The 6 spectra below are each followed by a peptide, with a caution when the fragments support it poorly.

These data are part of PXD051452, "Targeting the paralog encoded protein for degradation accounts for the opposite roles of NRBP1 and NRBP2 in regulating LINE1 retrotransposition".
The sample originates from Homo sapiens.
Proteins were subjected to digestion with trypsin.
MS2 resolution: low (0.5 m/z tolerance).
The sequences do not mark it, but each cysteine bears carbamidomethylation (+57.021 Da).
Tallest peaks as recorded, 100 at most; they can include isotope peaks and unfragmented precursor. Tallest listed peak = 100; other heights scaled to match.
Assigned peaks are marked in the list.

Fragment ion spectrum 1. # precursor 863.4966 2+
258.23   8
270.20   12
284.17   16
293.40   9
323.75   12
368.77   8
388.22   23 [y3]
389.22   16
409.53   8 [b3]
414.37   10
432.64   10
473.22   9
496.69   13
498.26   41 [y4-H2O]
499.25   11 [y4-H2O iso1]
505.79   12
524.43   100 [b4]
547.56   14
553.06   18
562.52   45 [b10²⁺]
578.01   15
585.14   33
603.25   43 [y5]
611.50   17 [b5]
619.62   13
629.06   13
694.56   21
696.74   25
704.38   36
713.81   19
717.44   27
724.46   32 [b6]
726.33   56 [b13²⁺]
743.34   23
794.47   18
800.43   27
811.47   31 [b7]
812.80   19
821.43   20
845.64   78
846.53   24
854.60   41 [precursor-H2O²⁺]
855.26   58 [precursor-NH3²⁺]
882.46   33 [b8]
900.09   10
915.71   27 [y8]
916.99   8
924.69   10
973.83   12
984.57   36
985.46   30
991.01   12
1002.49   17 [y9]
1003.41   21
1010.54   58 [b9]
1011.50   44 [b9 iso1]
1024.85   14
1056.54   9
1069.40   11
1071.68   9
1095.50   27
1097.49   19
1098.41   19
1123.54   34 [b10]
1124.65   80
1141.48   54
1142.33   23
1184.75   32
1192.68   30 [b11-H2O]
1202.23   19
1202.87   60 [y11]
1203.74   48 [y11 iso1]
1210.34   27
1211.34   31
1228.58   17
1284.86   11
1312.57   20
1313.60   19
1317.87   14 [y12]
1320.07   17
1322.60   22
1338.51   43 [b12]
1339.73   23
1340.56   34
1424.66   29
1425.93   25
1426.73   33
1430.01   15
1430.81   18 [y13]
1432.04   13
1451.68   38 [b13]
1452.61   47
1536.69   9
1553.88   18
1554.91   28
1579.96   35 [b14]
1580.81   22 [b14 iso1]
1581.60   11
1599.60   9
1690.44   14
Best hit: [Delta:H(2)C(2)]-IRIDSLSAQLSQLQK
Certainty: fair, 75%
Competing matches: something else, speculative, 25%

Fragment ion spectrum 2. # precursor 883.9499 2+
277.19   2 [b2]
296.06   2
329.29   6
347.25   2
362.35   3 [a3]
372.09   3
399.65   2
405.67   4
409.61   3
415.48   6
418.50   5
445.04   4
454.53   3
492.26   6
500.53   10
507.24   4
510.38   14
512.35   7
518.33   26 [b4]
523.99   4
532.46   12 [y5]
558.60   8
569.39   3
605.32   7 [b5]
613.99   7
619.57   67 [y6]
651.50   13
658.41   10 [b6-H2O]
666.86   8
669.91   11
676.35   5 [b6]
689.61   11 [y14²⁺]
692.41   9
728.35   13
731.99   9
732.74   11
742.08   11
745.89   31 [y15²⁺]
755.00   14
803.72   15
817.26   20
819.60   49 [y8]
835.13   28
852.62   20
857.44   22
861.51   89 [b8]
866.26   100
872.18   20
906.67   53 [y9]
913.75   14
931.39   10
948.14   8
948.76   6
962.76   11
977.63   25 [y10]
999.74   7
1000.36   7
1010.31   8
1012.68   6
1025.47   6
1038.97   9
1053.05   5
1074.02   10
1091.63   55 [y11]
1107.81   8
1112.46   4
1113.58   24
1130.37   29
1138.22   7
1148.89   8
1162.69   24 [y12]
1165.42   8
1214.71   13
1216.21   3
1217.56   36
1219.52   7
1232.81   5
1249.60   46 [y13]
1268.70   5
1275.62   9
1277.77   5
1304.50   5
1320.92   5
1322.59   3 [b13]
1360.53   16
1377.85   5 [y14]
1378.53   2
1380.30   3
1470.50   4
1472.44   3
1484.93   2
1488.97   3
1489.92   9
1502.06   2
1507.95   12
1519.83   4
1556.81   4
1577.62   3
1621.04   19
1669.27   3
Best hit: [Delta:H(2)C(2)]-YSLQSANASSLSSGQLK
Certainty: good, 85%
Competing matches: something else, speculative, 15%
Bond coverage: 11 of 16
Protein: Activity-dependent neuroprotector homeobox protein (ADNP, Q9H2P0)
Taxon: Homo sapiens
Residues the ladder does not order: Y1-S2, S10-L11, G14-K17

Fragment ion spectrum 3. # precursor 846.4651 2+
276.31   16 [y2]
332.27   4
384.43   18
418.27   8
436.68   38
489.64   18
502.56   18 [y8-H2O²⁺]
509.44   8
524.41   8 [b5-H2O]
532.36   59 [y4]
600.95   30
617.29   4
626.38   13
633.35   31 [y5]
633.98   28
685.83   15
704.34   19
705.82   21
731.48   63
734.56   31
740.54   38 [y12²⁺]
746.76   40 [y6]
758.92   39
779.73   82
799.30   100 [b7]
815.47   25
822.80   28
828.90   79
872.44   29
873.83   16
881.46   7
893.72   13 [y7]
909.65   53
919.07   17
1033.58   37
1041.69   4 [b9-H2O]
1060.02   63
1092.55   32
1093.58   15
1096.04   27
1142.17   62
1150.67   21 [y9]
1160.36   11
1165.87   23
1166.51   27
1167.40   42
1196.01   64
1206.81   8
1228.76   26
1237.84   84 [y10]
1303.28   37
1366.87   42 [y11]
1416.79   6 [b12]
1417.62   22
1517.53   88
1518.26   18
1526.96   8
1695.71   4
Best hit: VLLESEQFLTE[Methyl]LTR
Certainty: good, 90%
Bond coverage: 9 of 13
Protein: Signal recognition particle 14 kDa protein (SRP14, P37108)
Taxon: Homo sapiens
Residues the ladder does not order: V1-L2, E6-Q7, E11-L12, T13-R14

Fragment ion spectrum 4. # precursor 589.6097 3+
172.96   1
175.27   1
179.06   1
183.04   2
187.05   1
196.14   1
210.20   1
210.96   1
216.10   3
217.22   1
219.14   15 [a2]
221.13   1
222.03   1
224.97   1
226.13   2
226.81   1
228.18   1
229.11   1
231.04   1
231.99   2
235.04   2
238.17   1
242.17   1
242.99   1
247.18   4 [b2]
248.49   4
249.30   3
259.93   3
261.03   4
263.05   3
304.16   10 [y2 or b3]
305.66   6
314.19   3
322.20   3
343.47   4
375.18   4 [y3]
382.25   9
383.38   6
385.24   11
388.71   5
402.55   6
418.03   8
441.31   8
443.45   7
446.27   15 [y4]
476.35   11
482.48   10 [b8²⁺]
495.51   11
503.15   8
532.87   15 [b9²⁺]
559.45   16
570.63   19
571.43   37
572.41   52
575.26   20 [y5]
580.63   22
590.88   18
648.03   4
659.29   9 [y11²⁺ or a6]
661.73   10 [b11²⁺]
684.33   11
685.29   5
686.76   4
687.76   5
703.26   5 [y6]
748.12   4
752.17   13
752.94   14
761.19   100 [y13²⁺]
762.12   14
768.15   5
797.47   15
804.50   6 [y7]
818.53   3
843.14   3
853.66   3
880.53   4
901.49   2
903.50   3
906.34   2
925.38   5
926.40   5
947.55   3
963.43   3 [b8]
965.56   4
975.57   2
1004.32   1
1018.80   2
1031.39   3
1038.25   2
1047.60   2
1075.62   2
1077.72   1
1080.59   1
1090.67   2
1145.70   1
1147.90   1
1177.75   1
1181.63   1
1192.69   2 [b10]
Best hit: [Delta:H(2)C(2)]-GYGFVHFETQEAAER
Certainty: fair, 80%
Competing matches: something else, speculative, 20%

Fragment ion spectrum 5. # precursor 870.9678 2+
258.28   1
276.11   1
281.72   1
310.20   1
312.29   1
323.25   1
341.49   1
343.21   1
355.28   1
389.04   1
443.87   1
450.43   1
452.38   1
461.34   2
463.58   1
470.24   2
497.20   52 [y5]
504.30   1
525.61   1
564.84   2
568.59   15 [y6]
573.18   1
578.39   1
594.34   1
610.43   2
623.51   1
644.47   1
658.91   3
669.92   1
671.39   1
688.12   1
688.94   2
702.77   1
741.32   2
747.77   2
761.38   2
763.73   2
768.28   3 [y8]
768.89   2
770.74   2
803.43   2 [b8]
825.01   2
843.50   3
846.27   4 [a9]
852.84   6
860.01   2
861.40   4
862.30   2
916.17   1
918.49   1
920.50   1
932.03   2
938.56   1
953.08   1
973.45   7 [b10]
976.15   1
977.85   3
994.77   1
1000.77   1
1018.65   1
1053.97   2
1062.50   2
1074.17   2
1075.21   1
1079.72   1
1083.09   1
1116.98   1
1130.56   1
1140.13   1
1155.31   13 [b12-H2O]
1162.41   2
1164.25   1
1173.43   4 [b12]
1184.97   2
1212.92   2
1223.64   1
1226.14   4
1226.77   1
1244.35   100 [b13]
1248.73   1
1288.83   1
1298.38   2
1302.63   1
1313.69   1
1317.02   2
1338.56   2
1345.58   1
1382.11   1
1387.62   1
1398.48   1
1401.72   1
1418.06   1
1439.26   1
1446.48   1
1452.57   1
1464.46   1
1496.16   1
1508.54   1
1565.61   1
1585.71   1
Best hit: [Delta:H(2)C(2)]-SSGPTSLFAVTVAPPGAR
Certainty: speculative, 35%
Competing matches: something else, fair, 65%

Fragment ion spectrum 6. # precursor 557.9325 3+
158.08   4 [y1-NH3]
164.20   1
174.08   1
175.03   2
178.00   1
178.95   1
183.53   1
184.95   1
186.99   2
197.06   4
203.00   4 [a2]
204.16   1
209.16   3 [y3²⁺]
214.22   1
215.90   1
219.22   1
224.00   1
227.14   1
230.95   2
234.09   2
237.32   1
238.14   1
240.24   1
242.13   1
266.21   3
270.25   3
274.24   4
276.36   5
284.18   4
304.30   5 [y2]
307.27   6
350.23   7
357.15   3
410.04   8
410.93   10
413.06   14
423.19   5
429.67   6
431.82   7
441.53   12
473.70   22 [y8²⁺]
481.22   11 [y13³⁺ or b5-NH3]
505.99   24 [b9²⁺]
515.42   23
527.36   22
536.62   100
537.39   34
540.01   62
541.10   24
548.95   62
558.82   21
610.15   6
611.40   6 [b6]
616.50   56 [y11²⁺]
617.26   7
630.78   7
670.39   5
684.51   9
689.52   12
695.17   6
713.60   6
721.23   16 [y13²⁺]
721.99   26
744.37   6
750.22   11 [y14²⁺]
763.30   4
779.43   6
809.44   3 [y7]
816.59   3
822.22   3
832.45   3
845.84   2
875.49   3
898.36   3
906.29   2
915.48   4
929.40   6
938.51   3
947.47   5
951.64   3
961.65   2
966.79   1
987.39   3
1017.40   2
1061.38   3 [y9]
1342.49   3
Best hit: [Acetyl]-MGPLGLDHM[Oxidation]ASSIER
Certainty: good, 85%
Competing matches: something else, speculative, 15%
Bond coverage: 9 of 14
Protein: Heterogeneous nuclear ribonucleoprotein M (HNRNPM, P52272)
Taxon: Homo sapiens
Residues the ladder does not order: P3-L4, G5-L6, A10-S12, E14-R15